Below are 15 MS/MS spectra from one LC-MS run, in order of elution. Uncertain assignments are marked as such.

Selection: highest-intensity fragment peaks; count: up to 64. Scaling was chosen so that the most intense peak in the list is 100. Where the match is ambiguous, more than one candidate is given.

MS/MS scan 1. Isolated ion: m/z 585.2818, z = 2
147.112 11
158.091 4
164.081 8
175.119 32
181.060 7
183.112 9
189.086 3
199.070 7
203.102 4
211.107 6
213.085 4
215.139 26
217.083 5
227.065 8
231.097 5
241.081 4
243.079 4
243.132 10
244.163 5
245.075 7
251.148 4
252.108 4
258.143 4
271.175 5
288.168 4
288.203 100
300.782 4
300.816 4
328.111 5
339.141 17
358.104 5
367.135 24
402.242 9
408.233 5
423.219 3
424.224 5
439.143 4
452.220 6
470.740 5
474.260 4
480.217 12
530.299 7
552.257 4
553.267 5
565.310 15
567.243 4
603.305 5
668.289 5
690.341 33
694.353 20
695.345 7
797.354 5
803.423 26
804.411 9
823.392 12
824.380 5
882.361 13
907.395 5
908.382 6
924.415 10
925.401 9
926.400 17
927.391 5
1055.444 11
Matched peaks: y1 (175.119); y2 (288.203); y4 (474.260); y5 (603.305); y6 (690.341); y7 (803.423); y8^2 (470.740); b4 (367.135); b5 (480.217); b6 (567.243); b9 (882.361); y1-17 (158.091); y2-17 (271.175); a4 (339.141); internal SE-28 (189.086); internal SE-18 (199.070); internal SE (217.083); internal HL (251.148); internal GGH (252.108)
ID: N[Deamidated]GGHLSEADIR
Probability: 95%
Mods: deamidation on N1; Molecular formula: C47H76N16O19; Precursor error: +1.5 ppm; Intensity explained: 48%; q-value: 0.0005; Neutral mass: 1168.549 Da

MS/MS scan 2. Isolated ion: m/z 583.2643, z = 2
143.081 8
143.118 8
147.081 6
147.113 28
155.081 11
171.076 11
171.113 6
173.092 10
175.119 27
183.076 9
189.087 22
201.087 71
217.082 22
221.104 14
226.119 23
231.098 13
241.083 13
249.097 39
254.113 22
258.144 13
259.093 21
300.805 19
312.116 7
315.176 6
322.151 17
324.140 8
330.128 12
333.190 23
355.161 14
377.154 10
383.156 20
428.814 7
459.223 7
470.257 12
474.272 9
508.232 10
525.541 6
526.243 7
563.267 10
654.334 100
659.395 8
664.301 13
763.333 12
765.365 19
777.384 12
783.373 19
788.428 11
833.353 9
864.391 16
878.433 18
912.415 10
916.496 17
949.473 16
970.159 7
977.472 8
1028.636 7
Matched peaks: y1 (147.113); y2 (333.190); y3 (470.257); y5 (654.334); y6 (783.373); y7 (912.415); b2 (183.076); b3 (254.113); b4 (383.156); b8 (833.353); y6-18 (765.365); a2 (155.081); a3 (226.119); a4 (355.161); internal AEE-18 (312.116); internal PSH (322.151); internal AEE (330.128); internal PSHW (508.232)
ID: [Glu->pyro-Glu]-EAAEEPSHWK
Probability: 70%
Neutral mass: 1164.514 Da

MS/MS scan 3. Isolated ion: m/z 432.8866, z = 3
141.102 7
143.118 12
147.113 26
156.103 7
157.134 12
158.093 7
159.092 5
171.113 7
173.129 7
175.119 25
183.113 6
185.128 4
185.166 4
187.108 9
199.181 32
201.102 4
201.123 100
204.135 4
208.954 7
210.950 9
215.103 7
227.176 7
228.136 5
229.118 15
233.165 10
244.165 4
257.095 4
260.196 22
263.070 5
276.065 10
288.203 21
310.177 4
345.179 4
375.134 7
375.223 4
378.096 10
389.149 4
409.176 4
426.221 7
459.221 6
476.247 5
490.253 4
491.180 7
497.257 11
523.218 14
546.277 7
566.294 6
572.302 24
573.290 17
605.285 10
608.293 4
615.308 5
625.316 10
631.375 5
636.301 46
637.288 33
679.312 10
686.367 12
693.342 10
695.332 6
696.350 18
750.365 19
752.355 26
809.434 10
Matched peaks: y1 (175.119); y3 (426.221); y4 (497.257); y5 (625.316); y6 (696.350); y7 (809.434); b3 (389.149); y1-17 (158.093); y5-17 (608.293)
ID: LC[Carbamidomethyl]DVLAQAGH[Carbamidomethyl]R
Probability: 40%
Neutral mass: 1295.638 Da

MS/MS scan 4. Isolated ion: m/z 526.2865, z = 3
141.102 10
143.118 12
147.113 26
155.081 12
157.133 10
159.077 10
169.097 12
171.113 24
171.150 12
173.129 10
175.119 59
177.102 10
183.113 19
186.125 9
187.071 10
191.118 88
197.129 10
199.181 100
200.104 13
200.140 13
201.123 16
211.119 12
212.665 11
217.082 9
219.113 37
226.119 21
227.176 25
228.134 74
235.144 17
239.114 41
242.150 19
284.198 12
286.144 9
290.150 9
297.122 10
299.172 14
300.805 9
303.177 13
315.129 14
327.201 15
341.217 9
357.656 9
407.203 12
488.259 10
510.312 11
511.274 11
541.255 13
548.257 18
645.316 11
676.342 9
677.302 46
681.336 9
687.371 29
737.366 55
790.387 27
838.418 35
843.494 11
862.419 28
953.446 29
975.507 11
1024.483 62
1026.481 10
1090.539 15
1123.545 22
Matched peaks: y1 (175.119); y2 (303.177); y4 (511.274); y6 (737.366); y7 (838.418); y8 (953.446); y9 (1024.483); y10 (1123.545); b2 (227.176); b3 (284.198); a2 (199.181); internal GAV (228.134); internal IGA (242.150); internal GAVV (327.201); internal IGAV (341.217)
ID: IIGAVVADTPEHAQR
Probability: 99%
Mods: none; Molecular formula: C68H113N21O22; Precursor error: +0.5 ppm; Intensity explained: 40%; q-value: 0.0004; Neutral mass: 1575.838 Da; Specificity: one end was not made by the enzyme

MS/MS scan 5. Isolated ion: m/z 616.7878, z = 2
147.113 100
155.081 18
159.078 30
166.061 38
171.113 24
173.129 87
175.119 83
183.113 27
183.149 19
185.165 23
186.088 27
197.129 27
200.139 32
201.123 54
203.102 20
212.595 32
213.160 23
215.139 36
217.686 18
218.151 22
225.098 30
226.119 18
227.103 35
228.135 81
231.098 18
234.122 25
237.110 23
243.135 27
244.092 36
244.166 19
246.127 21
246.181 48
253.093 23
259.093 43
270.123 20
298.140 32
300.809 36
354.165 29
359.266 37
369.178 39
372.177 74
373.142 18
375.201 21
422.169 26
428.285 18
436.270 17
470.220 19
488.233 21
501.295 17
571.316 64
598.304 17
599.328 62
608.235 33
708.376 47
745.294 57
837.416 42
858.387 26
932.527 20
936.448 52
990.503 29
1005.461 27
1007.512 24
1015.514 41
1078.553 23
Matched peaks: y1 (147.113); y3 (422.169); y5 (608.235); y6 (745.294); y7 (858.387); b2 (228.135); b3 (375.201); a2 (200.139)
ID: INFLHADC[Carbamidomethyl]DK
Probability: 99%
Mods: carbamidomethylation on C8; Molecular formula: C53H81N15O17S; Precursor error: -3.7 ppm; Intensity explained: 17%; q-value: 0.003; Neutral mass: 1231.561 Da; Specificity: one end was not made by the enzyme

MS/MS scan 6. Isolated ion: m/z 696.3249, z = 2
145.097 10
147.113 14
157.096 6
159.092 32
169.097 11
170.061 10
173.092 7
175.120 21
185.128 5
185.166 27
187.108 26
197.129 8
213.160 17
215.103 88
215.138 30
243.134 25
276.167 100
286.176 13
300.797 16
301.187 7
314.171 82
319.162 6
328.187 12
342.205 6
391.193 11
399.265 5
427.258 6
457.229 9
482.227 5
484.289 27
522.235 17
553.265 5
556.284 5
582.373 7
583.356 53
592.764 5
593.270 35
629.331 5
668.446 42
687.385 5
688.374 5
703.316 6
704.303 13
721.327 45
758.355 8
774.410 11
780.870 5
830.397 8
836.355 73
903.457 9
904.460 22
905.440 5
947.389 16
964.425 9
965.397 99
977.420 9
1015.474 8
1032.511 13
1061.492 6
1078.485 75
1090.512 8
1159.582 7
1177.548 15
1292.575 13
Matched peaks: y1 (175.120); y2 (276.167); y3 (391.193); y4 (522.235); y5 (593.270); y6 (721.327); y7 (836.355); y8 (965.397); y9 (1078.485); y10 (1177.548); y11 (1292.575); b2 (215.103); b3 (314.171); b4 (427.258); y6-18 (703.316); y6-17 (704.303); y8-18 (947.389); a2 (187.108); a3 (286.176); internal VL-28 (185.166); internal VL (213.160); internal LE-28 (215.138); internal LE (243.134); internal DVL (328.187); internal VLE (342.205); internal DVLE (457.229)
ID: VDVLEN[Deamidated]QAMDTR
Probability: 99%
Mods: deamidation on N6; Molecular formula: C56H94N16O23S; Precursor error: -3.3 ppm; Intensity explained: 67%; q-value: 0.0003; Neutral mass: 1390.635 Da

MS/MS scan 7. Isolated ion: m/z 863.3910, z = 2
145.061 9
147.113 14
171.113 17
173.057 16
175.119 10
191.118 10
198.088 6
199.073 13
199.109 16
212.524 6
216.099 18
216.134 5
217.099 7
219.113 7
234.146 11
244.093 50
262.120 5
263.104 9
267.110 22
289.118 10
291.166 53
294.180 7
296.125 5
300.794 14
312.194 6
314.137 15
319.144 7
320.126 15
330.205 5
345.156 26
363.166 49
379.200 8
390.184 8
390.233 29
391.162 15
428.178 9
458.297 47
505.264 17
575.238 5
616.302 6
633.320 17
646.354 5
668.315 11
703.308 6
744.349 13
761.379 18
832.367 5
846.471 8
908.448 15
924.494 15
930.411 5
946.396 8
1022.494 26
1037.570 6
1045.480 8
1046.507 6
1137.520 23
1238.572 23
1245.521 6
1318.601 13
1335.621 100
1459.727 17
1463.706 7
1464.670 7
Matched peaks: y1 (147.113); y2 (234.146); y3 (291.166); y4 (390.233); y5 (505.264); y6 (633.320); y7 (761.379); y8 (908.448); y9 (1022.494); y10 (1137.520); y11 (1238.572); y12 (1335.621); y12^2 (668.315); b2 (263.104); b3 (320.126); b4 (391.162); y2-18 (216.134); y6-17 (616.302); y7-17 (744.349); y12-17 (1318.601); a4 (363.166); internal GS (145.061); internal PT-28 (171.113); internal N[Deamidated]G (173.057); internal PT (199.109); internal QD-28 (216.099); internal QD (244.093); internal NF (262.120); internal PTD-18 (296.125); internal PTD (314.137); internal PTDN (428.178); internal PTDNFQ (703.308)
ID: FN[Deamidated]GAPTDNFQQDVGSK
Probability: 90%
Mods: deamidation on N2; Molecular formula: C74H108N20O28; Precursor error: +1.9 ppm; Intensity explained: 66%; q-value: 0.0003; Neutral mass: 1724.767 Da

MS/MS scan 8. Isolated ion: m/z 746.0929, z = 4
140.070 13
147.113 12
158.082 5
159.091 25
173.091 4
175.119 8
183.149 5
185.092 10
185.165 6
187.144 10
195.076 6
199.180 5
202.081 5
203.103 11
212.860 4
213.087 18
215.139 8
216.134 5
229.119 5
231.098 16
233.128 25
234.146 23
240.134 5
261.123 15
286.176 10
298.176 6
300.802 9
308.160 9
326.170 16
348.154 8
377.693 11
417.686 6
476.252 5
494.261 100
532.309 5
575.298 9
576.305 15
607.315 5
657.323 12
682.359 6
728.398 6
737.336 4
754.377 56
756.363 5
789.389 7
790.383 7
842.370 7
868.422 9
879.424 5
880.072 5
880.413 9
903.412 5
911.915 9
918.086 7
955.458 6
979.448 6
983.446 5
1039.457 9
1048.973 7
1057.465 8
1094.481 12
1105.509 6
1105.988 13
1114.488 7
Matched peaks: y1 (147.113); y2 (234.146); y4 (494.261); y5 (657.323); y6 (754.377); y6^2 (377.693); y7 (868.422); y8 (955.458); y20^3 (842.370); y21^3 (880.072); b2 (231.098); b17^2 (1057.465); b18^2 (1114.488); y2-18 (216.134); y4-18 (476.252); b2-18 (213.087); b3-18 (326.170); b15-18^2 (911.915); b18-17^2 (1105.988); a2 (203.103); internal TI-28 (187.144); internal SN (202.081); internal TI (215.139); internal LN[Deamidated] (229.119); internal PY-28 (233.128); internal PY (261.123); internal PYS (348.154); immonium W (159.091); y21^3 isotope (880.413)
ID: ETILN[Deamidated]DREEEHRESTWSNPYPYSK
Probability: 70%
Neutral mass: 2980.342 Da

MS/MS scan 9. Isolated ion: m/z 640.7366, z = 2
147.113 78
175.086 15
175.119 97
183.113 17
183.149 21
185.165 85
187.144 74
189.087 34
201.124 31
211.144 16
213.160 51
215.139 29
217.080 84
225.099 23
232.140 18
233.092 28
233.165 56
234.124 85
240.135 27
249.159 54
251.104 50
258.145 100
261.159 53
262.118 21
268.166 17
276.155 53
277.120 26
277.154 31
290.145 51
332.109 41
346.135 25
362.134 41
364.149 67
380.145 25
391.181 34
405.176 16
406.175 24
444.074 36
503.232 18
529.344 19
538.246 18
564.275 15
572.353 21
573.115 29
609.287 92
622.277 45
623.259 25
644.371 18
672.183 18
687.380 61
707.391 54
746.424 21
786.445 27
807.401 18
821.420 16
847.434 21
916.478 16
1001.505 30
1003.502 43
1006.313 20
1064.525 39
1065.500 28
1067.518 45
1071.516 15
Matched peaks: y1 (147.113); y2 (276.155); y3 (391.181); y4 (538.246); y5 (609.287); b2 (262.118); b3 (444.074); b4 (573.115); b5 (672.183); y2-18 (258.145); a2 (234.124)
ID: NFEEVAFDEK + an iron(III) ion in place of three protons (+52.911 Da) (site open)
Probability: 90%
Neutral mass: 1279.459 Da

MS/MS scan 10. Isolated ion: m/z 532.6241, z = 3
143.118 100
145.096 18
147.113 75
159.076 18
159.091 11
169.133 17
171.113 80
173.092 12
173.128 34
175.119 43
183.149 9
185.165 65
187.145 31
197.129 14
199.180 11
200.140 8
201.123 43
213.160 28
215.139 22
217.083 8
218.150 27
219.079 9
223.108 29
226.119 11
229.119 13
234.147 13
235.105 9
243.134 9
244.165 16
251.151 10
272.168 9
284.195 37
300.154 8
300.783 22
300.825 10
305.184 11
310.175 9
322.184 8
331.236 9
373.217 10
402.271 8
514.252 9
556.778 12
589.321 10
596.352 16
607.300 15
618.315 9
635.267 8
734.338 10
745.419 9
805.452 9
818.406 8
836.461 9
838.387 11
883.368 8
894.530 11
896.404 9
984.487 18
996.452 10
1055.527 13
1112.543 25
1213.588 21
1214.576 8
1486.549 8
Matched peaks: y1 (147.113); y2 (218.150); y3 (331.236); y4 (402.271); y6 (596.352); y10 (984.487); y11 (1055.527); y12 (1112.543); y12^2 (556.778); y13 (1213.588); y13^2 (607.300); b2 (171.113); b3 (284.195); y2-18 (200.140); y2-17 (201.123); a2 (143.118); internal TG (159.076); internal VL-28 (185.165); internal VL (213.160); internal HAL (322.184)
ID: AVLVTGAD[Dehydrated]SGFGHALAK
Probability: 70%
Next best: AVLVTGADS[Dehydrated]GFGHALAK [20%]
The doubt is over which residue is modified.
Neutral mass: 1594.850 Da

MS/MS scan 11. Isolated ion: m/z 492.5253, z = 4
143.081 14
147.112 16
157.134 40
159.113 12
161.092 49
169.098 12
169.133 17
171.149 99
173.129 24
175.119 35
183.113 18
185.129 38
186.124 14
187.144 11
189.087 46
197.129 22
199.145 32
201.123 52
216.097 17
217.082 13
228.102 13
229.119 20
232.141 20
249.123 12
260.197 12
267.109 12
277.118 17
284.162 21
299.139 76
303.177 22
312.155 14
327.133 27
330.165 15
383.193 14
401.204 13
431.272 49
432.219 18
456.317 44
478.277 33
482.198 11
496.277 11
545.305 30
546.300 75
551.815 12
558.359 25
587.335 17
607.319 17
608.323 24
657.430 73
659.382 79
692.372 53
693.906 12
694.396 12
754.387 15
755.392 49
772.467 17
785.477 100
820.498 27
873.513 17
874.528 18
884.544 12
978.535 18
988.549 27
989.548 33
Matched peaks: y1 (175.119); y3 (303.177); y4 (432.219); y5 (545.305); y6 (692.372); y8 (978.535); y12^2 (693.906); b9 (989.548); y10-17^2 (587.335); b2-18 (169.098); a2 (159.113)
ID: VSQEHPVVLTK[Carbamidomethyl]FIEGAR
Probability: 40%
Neutral mass: 1966.072 Da

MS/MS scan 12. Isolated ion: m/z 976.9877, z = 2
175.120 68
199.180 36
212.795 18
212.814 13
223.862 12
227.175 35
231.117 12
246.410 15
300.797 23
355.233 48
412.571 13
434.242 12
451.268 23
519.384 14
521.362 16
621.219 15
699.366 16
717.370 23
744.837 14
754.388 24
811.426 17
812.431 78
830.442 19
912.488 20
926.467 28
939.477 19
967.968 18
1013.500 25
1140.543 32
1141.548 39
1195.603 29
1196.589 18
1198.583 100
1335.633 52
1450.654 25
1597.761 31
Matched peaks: y1 (175.120); y3 (451.268); y6 (812.431); y7 (926.467); y8 (1013.500); y9 (1141.548); y10 (1198.583); y11 (1335.633); y12 (1450.654); y13 (1597.761); b2 (227.175); b3 (355.233); b6 (754.388); b8 (939.477); b10 (1140.543); y3-17 (434.242); a2 (199.180); p-17^2 (967.968)
ID: LLQFDHGQSNPTYYIR selected as M+1
Probability: 99%
Mods: none; Molecular formula: C89H130N24O26; Intensity explained: 69%; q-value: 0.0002; Neutral mass: 1951.961 Da (M+1 peak)

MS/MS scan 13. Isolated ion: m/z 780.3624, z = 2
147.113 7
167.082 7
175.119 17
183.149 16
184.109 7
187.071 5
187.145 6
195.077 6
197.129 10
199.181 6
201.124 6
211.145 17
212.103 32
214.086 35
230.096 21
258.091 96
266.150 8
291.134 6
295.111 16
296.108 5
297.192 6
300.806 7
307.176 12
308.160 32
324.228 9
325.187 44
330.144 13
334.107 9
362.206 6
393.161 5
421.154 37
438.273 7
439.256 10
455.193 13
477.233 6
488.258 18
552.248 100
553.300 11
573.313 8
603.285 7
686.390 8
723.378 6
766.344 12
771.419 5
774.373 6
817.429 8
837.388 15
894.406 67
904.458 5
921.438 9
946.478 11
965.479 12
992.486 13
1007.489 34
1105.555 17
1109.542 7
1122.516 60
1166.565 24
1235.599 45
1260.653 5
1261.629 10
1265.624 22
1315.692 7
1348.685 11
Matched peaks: y1 (175.119); y5 (573.313); y6 (686.390); y7 (817.429); y8 (946.478); y9 (1109.542); y10 (1166.565); y11 (1265.624); b2 (295.111)
ID: FM[Oxidation]VGYEMLAQAQR
Probability: 90%
Mods: oxidation on M2; Molecular formula: C68H106N18O20S2; Precursor error: -10.9 ppm; Intensity explained: 11%; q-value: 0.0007; Neutral mass: 1558.710 Da

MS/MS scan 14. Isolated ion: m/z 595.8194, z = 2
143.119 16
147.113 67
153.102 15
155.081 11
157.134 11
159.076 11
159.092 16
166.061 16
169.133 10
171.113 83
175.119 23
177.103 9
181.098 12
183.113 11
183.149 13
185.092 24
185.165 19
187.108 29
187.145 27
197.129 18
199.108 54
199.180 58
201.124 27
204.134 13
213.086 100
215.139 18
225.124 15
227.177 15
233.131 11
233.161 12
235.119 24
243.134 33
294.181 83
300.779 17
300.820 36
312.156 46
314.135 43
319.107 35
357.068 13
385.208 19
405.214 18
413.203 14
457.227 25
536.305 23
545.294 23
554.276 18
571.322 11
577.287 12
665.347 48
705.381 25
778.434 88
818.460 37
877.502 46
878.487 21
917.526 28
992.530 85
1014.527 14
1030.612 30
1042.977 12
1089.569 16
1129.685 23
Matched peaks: y1 (147.113); y2 (294.181); y4 (536.305); y5 (665.347); y6 (778.434); y7 (877.502); y8 (992.530); y9^2 (545.294); b2 (199.108); b3 (314.135); b4 (413.203); y3-18 (405.214); b2-18 (181.098); a2 (171.113); a4 (385.208); internal PD-28 (185.092); internal PD (213.086); internal LE-28 (215.139); internal LE-18 (225.124); internal LE (243.134); internal PDV (312.156); internal DVLE (457.227)
ID: TPDVLEIEFK
Probability: 99%
Mods: none; Molecular formula: C55H87N11O18; Precursor error: +1.0 ppm; Intensity explained: 56%; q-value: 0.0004; Neutral mass: 1189.624 Da; Specificity: one end was not made by the enzyme

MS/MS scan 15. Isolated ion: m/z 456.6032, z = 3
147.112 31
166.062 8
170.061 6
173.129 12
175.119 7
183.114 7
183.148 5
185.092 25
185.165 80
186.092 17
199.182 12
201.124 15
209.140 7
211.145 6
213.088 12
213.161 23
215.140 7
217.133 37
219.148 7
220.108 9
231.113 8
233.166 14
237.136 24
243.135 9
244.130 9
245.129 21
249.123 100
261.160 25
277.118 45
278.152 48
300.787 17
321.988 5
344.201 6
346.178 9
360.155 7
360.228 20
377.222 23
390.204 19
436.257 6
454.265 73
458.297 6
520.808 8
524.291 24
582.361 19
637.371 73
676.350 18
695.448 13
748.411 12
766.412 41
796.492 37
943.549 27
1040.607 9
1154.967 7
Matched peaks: y1 (147.112); y2 (244.130); y4 (454.265); y5 (582.361); y6 (695.448); y7 (796.492); y8 (943.549); y9 (1040.607); y9^2 (520.808); b2 (213.161); y4-18 (436.257); a2 (185.165); internal PFT (346.178); internal DPF (360.155)
ID: VLDPFTIKPLD[Dehydrated]K
Probability: 85%
Mods: dehydration on D11; Molecular formula: C66H106N14O17; Precursor error: +1.3 ppm; Intensity explained: 32%; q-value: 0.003; Neutral mass: 1366.788 Da

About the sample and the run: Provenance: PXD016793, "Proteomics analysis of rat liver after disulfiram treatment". The sample was sourced from Rattus norvegicus. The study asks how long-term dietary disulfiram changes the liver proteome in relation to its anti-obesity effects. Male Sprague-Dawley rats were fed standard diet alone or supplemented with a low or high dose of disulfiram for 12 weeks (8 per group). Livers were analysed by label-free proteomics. Experimental condition: strain: Sprague-Dawley; material: liver; treatment: none (standard diet alone); dose: 0 mg/kg body weight; medium: standard diet; time: 12 weeks. Cleaved with trypsin. Mass spectrometer: Q Exactive. Fragmentation method: HCD.